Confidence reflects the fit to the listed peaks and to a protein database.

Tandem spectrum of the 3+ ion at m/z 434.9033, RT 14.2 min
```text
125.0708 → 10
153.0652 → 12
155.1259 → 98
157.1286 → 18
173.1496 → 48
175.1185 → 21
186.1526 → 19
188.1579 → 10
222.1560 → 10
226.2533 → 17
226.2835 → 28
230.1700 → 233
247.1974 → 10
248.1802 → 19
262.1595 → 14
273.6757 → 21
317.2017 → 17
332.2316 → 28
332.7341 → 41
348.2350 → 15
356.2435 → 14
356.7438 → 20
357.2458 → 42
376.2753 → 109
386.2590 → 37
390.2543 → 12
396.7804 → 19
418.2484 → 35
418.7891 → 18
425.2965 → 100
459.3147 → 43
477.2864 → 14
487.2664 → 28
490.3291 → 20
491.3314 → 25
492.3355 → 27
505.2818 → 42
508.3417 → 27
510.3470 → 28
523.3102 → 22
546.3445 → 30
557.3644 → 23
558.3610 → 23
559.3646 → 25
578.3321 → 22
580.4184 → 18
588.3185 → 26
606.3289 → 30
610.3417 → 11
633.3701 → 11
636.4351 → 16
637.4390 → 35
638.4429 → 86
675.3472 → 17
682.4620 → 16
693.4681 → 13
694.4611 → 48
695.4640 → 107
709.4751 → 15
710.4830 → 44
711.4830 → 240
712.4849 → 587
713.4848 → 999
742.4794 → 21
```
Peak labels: 230.1700 is tag ion, 262.1595 is y2^2, 317.2017 is b1, 376.2753 is y1, 390.2543 is a2, 418.2484 is b2, 459.3147 is y2-CH4SO, 477.2864 is a3, 487.2664 is b3-H2O, 505.2818 is b3, 523.3102 is y2, 546.3445 is y3-CH4SO, 578.3321 is a4, 588.3185 is b4-H2O, 606.3289 is b4, 610.3417 is y3, 675.3472 is b5-H2O
Proposed sequence: (+229.16)-STSTSSM(+15.99)K(+229.16)
Match confidence: fairly confident
Modifications: a TMT 6/10/11-plex tag on the N-terminus, oxidation on M7 and a TMT 6/10/11-plex tag on K8; Theoretical neutral mass: 1301.6903 Da; Error: -1.7 ppm; Bond coverage: 7 of 7; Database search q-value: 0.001; Protein: Microtubule-associated protein 4 (MAP4, P27816); Residues: 863-870; Protein's organism: Homo sapiens; Residues the ladder does not order: none

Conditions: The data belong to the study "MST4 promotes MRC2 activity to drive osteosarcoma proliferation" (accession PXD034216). Species: Homo sapiens. Sample details: strain: SaOS-2; material: osteosarcoma cells; tmt mix: MST4 overexpression and empty vector control, three replicates each. The digestion used trypsin. Acquisition details: instrument Orbitrap Fusion, fragmentation HCD.